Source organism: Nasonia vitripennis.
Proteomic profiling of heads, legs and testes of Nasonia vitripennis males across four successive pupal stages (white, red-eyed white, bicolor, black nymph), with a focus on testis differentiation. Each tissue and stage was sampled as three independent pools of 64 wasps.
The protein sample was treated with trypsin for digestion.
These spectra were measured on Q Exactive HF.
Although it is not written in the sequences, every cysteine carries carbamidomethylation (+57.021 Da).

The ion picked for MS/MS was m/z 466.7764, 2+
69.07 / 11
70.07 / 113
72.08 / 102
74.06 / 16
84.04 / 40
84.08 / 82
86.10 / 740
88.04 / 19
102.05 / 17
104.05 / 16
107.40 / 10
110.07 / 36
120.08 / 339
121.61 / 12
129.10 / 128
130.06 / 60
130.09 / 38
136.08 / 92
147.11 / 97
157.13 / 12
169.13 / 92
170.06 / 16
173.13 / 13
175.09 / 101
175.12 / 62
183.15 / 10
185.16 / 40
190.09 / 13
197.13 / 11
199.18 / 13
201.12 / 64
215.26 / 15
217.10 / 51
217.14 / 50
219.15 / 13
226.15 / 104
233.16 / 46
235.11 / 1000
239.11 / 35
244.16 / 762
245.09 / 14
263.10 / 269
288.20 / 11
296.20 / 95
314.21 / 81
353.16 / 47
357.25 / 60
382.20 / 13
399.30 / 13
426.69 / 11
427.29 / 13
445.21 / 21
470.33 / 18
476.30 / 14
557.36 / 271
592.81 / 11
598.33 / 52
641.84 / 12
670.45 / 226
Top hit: DFISLLPK (high, 99%)
Modifications: none | Cleavages seen: 6 of 7 | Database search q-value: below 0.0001 | Precursor neutral mass: 931.538 Da | Order not fixed by the main ion series: D1-F2
Peak assignments:
- y(1), 147.11
- y(2), 244.16
- y(3), 357.25
- y(4), 470.33
- y(5), 557.36
- y(6), 670.45
- b(2), 263.10
- y(1)-H2O, 129.10
- y(1)-NH3, 130.09
- y(2)-H2O, 226.15
- b(2)-H2O, 245.09
- b(4)-H2O, 445.21
- a(1), 88.04
- a(2), 235.11
- IS-CO internal, 173.13
- IS internal, 201.12
- ISL-H2O internal, 296.20
- ISL internal, 314.21
- ISLL internal, 427.29
- immonium P, 70.07
- immonium K-NH3, 84.08
- immonium L/I, 86.10
- immonium F, 120.08